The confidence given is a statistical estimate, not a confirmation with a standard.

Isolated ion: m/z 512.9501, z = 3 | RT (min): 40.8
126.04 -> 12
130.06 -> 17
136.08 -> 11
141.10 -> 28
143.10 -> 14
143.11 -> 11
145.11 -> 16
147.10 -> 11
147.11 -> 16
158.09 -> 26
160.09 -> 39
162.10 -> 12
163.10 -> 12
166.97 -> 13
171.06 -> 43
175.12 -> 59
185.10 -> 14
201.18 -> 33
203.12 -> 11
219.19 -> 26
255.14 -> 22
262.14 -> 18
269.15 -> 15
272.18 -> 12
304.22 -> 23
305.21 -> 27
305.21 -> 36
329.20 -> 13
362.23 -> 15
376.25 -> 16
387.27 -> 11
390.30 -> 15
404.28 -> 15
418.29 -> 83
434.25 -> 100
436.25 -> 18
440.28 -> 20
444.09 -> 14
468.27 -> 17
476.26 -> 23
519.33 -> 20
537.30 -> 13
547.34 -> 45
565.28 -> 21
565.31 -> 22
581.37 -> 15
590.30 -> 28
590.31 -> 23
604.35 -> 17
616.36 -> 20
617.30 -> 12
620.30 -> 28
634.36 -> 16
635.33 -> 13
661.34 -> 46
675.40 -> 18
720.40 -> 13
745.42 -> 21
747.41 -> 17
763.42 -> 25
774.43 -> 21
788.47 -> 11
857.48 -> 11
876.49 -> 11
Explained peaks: y1 175.12; y2 272.18; y3 329.20; y4 476.26; y5 590.30; y6 661.34; y7 774.43; b1 418.29; b2 547.34; b3 634.36; b4 763.42; b5 876.49; y1-NH3 158.09; y2-NH3 255.14; b3-H2O 616.36; a1 390.30; a2 519.33; whole tag 305.21
Rank 1: [iTRAQ8plex]-LESELANFGPR 99%
Intensity explained: 37% | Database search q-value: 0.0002 | Species: Mus musculus | Order taken from the database: none

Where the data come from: The origin of the sample is Mus musculus. Recorded for this sample: material: cultured fibroblast cells; time: 24 h treatment; medium: DMEM with 10% fetal bovine serum; mixed in run: normal NIH-3T3 and Ras-transformed NIH-3T3 cells treated with vehicle (DMSO), geldanamycin, PU-H71 or pochoxime A. Proteolysis was carried out with trypsin. Spectra were acquired on TripleTOF 5600.